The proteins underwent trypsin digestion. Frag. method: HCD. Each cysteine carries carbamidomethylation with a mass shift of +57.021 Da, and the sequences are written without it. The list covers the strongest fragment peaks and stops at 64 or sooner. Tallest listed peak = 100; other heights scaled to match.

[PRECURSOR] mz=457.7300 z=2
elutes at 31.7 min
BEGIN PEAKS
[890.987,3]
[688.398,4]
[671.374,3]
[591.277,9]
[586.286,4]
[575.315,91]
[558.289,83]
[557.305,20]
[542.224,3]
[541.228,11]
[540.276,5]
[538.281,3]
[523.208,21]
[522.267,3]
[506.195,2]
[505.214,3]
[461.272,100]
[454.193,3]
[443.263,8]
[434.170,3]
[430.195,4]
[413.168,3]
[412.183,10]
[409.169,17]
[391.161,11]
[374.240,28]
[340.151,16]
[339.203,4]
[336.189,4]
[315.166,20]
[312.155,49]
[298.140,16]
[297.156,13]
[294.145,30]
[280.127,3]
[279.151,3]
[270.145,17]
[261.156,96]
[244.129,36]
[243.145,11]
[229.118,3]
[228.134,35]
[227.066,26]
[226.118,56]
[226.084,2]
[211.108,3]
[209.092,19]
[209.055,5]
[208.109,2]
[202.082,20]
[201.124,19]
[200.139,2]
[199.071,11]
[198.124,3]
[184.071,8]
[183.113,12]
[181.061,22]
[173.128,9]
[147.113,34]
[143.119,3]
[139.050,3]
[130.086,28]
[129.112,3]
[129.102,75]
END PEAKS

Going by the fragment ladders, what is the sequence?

Since the precursor at m/z 457.7300 has charge 2+, its neutral mass is 913.445 Da.

y series | from C-terminus | start H2O + H+ (19.018):
y1 147.113: +128.095 = K
y2 261.156: +114.043 = N
y3 374.240: +113.084 = L/I
y4 461.272: +87.032 = S
y5 575.315: +114.043 = N
y6 688.398: +113.083 = L/I
From the last y ion to the whole peptide (MH+): 226.05 = a stretch that the mass alone does not identify

b series, N-terminal residue first, counted from a proton (1.007):
b ion 227.066: +226.059 = a stretch that the mass alone does not identify
b ion 340.151: +113.085 = L/I
b ion 454.193: +114.042 = N
b ion 541.228: +87.035 = S
MH+ - H2O - last b ion: 355.21 = a stretch that the mass alone does not identify

Reading, N- to C-terminus: <226.059>LNSLNK (unresolved stretches are given as masses). Leu and Ile weigh the same, so both are written L.

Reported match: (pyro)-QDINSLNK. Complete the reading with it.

226.059 = (pyro)-QD (calculated 226.059)
The peptide's calculated mass is 913.451 Da.

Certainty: 99%
Assigned peaks: 129.102 y1-H2O+, 130.086 y1-NH3+, 147.113 y1+, 173.128 internal-SL-CO, 183.113 internal-SL-H2O, 184.071 internal-NS-H2O, 199.071 a2+, 200.139 internal-IN-CO, 201.124 internal-SL, 202.082 internal-NS, 209.055 b2-H2O+, 227.066 b2+, 228.134 internal-IN, 229.118 internal-DI, 243.145 y2-H2O+, 244.129 y2-NH3+, 261.156 y2+, 297.156 internal-INS-H2O, 312.155 a3+, 315.166 internal-INS, 336.189 y6-NH3++, 340.151 b3+, 374.240 y3+, 430.195 internal-DINS, 443.263 y4-H2O+, 454.193 b4+, 461.272 y4+, 541.228 b5+, 557.305 y5-H2O+, 558.289 y5-NH3+, 575.315 y5+, 671.374 y6-NH3+, 688.398 y6+